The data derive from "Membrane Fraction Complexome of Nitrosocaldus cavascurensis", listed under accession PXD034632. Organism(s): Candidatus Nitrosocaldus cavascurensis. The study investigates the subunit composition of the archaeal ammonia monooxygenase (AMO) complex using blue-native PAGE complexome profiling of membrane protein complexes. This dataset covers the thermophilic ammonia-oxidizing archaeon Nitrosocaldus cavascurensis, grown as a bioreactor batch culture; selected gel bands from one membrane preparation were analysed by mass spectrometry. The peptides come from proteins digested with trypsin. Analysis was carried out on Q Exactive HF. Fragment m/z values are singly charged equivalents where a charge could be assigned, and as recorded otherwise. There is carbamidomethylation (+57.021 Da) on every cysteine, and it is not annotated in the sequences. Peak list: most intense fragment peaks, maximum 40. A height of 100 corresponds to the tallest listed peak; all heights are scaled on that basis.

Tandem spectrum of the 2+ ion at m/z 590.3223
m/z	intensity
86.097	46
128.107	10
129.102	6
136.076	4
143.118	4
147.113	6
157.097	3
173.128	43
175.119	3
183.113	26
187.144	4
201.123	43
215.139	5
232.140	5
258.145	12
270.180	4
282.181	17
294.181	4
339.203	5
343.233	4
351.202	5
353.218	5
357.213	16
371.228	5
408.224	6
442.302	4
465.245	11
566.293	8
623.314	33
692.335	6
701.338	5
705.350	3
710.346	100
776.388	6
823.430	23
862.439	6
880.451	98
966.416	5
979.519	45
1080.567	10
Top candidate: VTVGISGTGGGFK (confidence 99%)
Mods: none; Chemical formula: C52H86N14O17; Theoretical neutral mass: 1178.6295 Da; Precursor mass error: +0.4 ppm; Backbone bonds with an ion: 12 of 12; Protein: ABC-type phosphate transport system, periplasmic component (sphX, A0A2K5ATA2); Position in protein: 93-105; Order taken from the database: none
Peak identities:
mz,ion
710.35,y_8
880.45,y_10
86.10,Imm-L/I
979.52,y_11
173.13,a_2
201.12,b_2
623.31,y_7
183.11,b_2-H2O
823.43,y_9
282.18,b_3-H2O
357.21,b_4
258.15,int TVG
465.25,y_5
1080.57,y_12
566.29,y_6
692.34,y_8-H2O
129.10,y_1-H2O
408.22,y_4
147.11,y_1
862.44,y_10-H2O
371.23,int TVGI
351.20,y_3
339.20,b_4-H2O
270.18,int VGI
294.18,y_2
157.10,int VG